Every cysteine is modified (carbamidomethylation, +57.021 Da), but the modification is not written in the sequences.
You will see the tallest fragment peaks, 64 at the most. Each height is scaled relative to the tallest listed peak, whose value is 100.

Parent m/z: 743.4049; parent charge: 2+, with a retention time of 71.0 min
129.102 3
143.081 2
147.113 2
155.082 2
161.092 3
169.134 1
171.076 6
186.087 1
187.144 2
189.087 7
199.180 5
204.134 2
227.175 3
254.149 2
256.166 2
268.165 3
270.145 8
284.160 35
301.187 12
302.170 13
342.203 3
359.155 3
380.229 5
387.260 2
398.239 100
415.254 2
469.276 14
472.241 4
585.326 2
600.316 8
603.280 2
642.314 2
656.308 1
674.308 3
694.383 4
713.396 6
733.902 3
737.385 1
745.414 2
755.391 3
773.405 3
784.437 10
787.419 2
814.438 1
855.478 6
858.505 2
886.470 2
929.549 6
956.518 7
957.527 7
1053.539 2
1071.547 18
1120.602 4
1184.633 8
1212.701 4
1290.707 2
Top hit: STLIDTAAIMAPPGK 0.99
Mods: none
Monoisotopic mass: 1484.7909 Da
Precursor mass error: +2.9 ppm
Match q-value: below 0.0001
Interpreted peaks:
  147.113 y(1)
  204.134 y(2)
  301.187 y(3)
  398.239 y(4)
  469.276 y(5)
  600.316 y(6)
  713.396 y(7)
  784.437 y(8)
  855.478 y(9)
  956.518 y(10)
  1071.547 y(11)
  1184.633 y(12)
  189.087 b(2)
  302.170 b(3)
  415.254 b(4)
  773.405 b(8)
  129.102 y(1)-H2O
  380.229 y(4)-H2O
  1053.539 y(11)-H2O
  171.076 b(2)-H2O
  284.160 b(3)-H2O
  755.391 b(8)-H2O
  161.092 a(2)
  387.260 a(4)
  143.081 internal-AA
  155.082 internal-PG
  199.180 internal-LI-CO
  227.175 internal-LI
  256.166 internal-AAI
  342.203 internal-LID
  359.155 internal-DTAA
  957.527 y(10)+i

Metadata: Organism of origin: Nasonia vitripennis. The peptides come from proteins digested with trypsin. Measured on Q Exactive HF.